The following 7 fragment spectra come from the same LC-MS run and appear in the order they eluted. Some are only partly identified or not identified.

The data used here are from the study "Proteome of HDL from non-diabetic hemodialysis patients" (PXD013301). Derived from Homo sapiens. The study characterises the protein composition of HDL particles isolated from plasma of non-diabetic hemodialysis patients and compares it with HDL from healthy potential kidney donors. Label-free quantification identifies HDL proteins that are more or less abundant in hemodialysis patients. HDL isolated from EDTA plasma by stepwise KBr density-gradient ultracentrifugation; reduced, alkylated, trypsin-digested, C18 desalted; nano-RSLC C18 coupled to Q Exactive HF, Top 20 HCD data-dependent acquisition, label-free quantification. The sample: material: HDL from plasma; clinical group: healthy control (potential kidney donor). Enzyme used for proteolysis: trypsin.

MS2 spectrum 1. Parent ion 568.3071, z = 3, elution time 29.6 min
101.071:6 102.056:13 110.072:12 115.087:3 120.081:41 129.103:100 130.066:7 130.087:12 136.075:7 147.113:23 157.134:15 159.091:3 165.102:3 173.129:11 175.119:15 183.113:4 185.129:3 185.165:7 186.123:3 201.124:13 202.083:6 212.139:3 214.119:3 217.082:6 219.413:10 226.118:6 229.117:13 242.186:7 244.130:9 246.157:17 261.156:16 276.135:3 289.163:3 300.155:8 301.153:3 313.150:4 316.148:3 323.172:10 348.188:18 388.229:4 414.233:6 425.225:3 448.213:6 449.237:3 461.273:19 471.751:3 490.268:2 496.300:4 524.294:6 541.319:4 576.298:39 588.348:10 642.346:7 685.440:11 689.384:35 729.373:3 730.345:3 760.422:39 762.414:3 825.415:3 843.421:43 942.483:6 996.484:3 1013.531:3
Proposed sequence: LKGDIDSNVAIDLSNK with an M+1 precursor
How sure: 99%
Peaks accounted for: {"y1": 147.113, "y2": 261.156, "y3": 348.188, "y4": 461.273, "y5": 576.298, "y6": 689.384, "y7": 760.422, "b2": 242.186, "b4": 414.233, "b6": 642.346, "b7": 729.373, "b8": 843.421, "b9": 942.483, "b9 2+": 471.751, "b10": 1013.531, "y1-H2O": 129.103, "y1-NH3": 130.087, "y2-NH3": 244.130, "b8-H2O": 825.415, "AI-CO internal": 157.134, "LS-CO internal": 173.129, "LS-H2O internal": 183.113, "AI internal": 185.129, "KG internal": 186.123, "LS internal": 201.124, "SN internal": 202.083, "NV internal": 214.119, "DI internal": 229.117, "AID internal": 300.155, "KGD internal": 301.153}

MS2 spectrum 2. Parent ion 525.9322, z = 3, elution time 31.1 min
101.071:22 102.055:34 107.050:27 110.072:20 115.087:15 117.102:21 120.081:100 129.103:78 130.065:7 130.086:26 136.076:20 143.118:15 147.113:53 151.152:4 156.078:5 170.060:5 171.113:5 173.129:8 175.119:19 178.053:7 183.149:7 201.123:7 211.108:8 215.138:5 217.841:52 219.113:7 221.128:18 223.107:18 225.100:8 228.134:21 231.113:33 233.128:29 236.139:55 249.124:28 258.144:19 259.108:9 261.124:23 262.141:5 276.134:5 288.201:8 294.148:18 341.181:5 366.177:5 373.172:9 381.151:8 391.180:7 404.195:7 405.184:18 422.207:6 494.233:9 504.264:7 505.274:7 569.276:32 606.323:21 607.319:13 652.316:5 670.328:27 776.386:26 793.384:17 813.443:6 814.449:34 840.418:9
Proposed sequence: LN[+0.9840]HQLEGLTFQM[+15.9949]K
How sure: 80%
Alternatives: LNHQ[+0.9840]LEGLTFQM[+15.9949]K [15%]
Localization is not certain.
Peaks accounted for (best match): {"y1": 147.113, "y2": 294.148, "y3": 422.207, "y4": 569.276, "y5": 670.328, "b3": 366.177, "b4": 494.233, "b5": 607.319, "b7": 793.384, "b9 2+": 504.264, "y1-H2O": 129.103, "y1-NH3": 130.086, "y3-H2O": 404.195, "y3-NH3": 405.184, "y4-CH4SO": 505.274, "y5-CH4SO": 606.323, "y5-H2O": 652.316, "b2-H2O": 211.108, "a2": 201.123, "N[+0.9840]HQ internal": 381.151, "imm(Q)": 101.071, "imm(E)": 102.055, "imm(H)": 110.072, "imm(F)": 120.081}

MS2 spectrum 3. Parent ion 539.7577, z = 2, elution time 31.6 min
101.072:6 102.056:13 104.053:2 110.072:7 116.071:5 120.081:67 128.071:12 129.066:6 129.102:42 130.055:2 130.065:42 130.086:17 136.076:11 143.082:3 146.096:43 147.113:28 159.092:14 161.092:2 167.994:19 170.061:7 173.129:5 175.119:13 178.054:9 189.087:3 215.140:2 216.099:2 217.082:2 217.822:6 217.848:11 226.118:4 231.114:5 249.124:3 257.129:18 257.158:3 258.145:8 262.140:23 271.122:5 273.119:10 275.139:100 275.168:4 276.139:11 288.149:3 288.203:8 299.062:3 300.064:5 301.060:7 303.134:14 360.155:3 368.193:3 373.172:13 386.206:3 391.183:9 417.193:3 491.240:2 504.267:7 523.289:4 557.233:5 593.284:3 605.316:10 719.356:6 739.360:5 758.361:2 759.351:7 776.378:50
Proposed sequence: [+26.0157]-EFGNTLEDK
How sure: 85%
Peaks accounted for: {"y1": 147.113, "y2": 262.140, "y3": 391.183, "y4": 504.267, "y5": 605.316, "y6": 719.356, "y7": 776.378, "b2": 303.134, "b3": 360.155, "y1-H2O": 129.102, "y1-NH3": 130.086, "y3-H2O": 373.172, "y7-H2O": 758.361, "y7-NH3": 759.351, "b5-H2O": 557.233, "a1": 128.071, "a2": 275.139, "TL internal": 215.140, "NT internal": 216.099, "GNT internal": 273.119, "GNTL internal": 386.206, "imm(E)": 102.056, "imm(F)": 120.081}

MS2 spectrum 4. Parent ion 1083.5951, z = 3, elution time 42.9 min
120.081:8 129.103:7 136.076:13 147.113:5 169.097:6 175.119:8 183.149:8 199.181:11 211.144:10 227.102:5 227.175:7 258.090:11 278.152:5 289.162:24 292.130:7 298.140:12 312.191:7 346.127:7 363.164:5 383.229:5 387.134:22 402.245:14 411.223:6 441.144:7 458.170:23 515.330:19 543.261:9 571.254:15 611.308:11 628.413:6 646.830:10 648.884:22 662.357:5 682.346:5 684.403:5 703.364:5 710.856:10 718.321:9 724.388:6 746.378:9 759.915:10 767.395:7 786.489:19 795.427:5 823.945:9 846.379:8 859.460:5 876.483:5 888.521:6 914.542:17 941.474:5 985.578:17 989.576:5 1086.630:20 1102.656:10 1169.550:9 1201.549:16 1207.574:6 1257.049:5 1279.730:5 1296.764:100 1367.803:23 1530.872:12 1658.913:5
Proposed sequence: LLPAAVHSVTLSEEAAGAYAPLTAQGTILINR with an M+1 precursor
How sure: 99%
Peaks accounted for: {"y1": 175.119, "y2": 289.162, "y3": 402.245, "y4": 515.330, "y5": 628.413, "y7": 786.489, "y8": 914.542, "y9": 985.578, "y10": 1086.630, "y12": 1296.764, "y12 2+": 648.884, "y13": 1367.803, "y13 2+": 684.403, "y14": 1530.872, "y16": 1658.913, "b2": 227.175, "b9": 888.521, "b10": 989.576, "b11": 1102.656, "b14 2+": 724.388, "b15 2+": 759.915, "b16 2+": 795.427, "b17 2+": 823.945, "b18 2+": 859.460, "y12-NH3": 1279.730, "a2": 199.181, "PA internal": 169.097, "LP-CO internal": 183.149, "LP internal": 211.144, "GAY internal": 292.130, "PLT internal": 312.191, "SEE internal": 346.127, "AGAY internal": 363.164, "APLT internal": 383.229, "imm(Y)": 136.076}

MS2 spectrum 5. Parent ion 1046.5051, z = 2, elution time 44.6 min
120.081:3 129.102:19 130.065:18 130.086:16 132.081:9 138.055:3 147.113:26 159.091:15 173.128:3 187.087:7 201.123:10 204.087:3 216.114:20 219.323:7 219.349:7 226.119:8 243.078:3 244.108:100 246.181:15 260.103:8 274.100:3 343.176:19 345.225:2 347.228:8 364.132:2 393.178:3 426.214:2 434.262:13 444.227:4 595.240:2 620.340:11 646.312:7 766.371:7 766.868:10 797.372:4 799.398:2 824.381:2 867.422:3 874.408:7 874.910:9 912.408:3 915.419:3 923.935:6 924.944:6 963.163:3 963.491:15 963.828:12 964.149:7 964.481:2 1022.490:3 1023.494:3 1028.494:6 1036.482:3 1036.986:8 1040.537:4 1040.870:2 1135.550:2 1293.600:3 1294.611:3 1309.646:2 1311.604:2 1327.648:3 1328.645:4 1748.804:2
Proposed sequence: no peptide assigned

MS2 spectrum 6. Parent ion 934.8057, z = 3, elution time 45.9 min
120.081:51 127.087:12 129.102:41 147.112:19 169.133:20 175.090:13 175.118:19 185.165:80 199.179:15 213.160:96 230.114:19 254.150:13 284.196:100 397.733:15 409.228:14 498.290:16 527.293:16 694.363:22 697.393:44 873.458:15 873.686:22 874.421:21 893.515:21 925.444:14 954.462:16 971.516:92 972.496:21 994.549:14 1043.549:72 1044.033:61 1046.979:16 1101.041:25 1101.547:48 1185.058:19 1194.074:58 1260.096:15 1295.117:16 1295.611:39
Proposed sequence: VLAMGEDGSPTFSDVLIFLDREPHR with an M+1 precursor
How sure: 90%
Peaks accounted for: {"y1": 175.118, "y3": 409.228, "y5": 694.363, "y16 2+": 971.516, "y18 2+": 1043.549, "y19 2+": 1101.041, "y21 2+": 1194.074, "y23 2+": 1295.117, "b2": 213.160, "b3": 284.196, "y21-H2O 2+": 1185.058, "a2": 185.165, "imm(F)": 120.081, "y19 2+ M+1": 1101.547, "y23 2+ M+1": 1295.611}

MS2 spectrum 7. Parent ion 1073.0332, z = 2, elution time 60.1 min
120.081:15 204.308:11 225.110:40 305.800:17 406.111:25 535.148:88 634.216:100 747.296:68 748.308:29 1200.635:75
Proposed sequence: C[+39.9949]DFEVLVVPWQNSSQLLK
How sure: 40%
Peaks accounted for: {"y10": 1200.635, "b4": 535.148, "b5": 634.216, "b6": 747.296, "imm(F)": 120.081}